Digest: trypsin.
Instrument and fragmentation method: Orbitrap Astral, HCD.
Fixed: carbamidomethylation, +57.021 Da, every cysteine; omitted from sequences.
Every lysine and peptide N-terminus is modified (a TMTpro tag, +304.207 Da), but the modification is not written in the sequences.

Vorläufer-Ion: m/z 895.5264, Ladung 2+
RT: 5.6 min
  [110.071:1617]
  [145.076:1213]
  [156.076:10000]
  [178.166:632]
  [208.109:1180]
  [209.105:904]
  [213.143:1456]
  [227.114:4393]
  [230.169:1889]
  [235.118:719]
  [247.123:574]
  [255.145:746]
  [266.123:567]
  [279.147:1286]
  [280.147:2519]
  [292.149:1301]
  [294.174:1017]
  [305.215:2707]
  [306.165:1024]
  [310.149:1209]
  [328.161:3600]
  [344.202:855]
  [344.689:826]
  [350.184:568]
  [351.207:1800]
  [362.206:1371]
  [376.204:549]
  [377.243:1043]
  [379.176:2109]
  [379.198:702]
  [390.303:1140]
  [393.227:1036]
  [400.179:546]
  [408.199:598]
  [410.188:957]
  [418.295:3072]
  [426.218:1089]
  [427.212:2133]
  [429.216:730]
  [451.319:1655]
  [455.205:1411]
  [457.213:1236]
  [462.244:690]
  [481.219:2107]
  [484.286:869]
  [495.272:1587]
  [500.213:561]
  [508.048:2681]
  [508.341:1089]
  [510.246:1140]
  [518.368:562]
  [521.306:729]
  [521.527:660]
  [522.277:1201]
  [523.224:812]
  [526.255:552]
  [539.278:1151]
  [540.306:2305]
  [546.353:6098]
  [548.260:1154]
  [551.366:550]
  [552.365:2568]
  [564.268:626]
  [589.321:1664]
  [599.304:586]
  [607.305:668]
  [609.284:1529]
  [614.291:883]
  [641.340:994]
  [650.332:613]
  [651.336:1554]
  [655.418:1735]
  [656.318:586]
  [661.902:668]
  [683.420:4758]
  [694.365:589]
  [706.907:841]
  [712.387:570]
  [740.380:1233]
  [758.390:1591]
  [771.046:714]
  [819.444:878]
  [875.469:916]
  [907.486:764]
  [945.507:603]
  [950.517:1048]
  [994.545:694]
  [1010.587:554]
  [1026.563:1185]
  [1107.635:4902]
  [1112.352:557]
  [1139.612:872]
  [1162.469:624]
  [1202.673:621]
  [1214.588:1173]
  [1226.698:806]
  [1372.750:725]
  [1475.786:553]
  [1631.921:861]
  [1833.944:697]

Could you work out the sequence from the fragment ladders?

The precursor at m/z 895.5264, charge 2+, has a neutral mass of 1789.038 Da.

Start at 19.018 (water plus a proton) and follow the y series from the C-terminus:
y1 451.319: +432.301 = K(+304.21)
y2 552.365: +101.046 = T
y(n) 1010.587: +458.222 = residues left unassigned
y(n) 1107.635: +97.048 = P
y(n) 1372.750: +265.115 = a gap that may be H + Q (this step gives no order)
Subtract the last y ion from the whole peptide (MH+): 417.30 = L/I with the terminal +304.21

We read the b series from the N-terminus, starting from a proton (1.007):
b1 418.295: +417.288 = L/I with the terminal +304.21
b2 546.353: +128.058 = Q
b3 683.420: +137.067 = H
b(n) 1139.612: +456.192 = residues left unassigned
From the last b ion up to MH+ less water: 632.42 = residues left unassigned

b 1139.612 plus y 1010.587 differs from the neutral mass plus two protons by 359.15 = residues left unassigned
b 1139.612 plus y 552.365 differs from the neutral mass plus two protons by 99.08 = V

So far the sequence reads LQHP<359.15>VTK, with masses in place of the unread parts. L is written for L/I.

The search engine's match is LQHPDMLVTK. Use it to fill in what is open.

359.15 = DML (calculated 359.151)
Whole peptide: calculated 1789.042 Da, measured 1789.038.

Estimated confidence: almost certain
Fragment matches:
imm. H: 110.07
cleaved tag: 305.22
a1: 390.30
b1: 418.30
y1: 451.32
a2: 518.37
b2: 546.35
y2: 552.37
a3: 655.42
b3: 683.42
y6: 1010.59
y7: 1107.64
b7: 1139.61
y8-H2O: 1226.70
y9: 1372.75